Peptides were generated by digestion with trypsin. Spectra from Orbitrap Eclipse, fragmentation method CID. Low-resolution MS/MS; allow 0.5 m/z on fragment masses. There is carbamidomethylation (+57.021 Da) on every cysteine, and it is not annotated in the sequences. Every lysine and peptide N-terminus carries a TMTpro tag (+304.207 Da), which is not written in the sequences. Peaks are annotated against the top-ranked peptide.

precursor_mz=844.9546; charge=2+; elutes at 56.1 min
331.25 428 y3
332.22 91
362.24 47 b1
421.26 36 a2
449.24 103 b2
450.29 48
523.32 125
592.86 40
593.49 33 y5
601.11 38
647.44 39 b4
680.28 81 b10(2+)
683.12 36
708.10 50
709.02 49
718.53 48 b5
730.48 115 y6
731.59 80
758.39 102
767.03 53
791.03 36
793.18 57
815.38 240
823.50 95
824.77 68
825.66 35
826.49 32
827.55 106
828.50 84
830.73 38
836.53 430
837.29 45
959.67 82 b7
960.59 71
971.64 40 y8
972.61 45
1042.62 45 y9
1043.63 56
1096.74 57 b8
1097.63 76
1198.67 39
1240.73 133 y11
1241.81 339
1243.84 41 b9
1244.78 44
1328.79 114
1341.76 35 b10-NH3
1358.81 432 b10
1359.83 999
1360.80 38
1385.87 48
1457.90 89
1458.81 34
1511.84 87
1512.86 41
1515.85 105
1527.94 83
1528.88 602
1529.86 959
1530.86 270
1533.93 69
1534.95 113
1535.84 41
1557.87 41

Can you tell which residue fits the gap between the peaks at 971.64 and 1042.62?
The two peaks differ by 70.98; this matches alanine (A), residue mass 71.04.

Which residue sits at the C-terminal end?
Arginine (R).

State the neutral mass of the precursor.
The expression (m/z − 1.00728) × 2 evaluates to 1687.895 Da.

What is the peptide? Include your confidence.
GSPTAQLHFDGVR [0.99]

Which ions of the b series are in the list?
b1, b2, b4, b5, b7, b8, b9 and b10.

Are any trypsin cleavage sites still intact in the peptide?
Count: 0.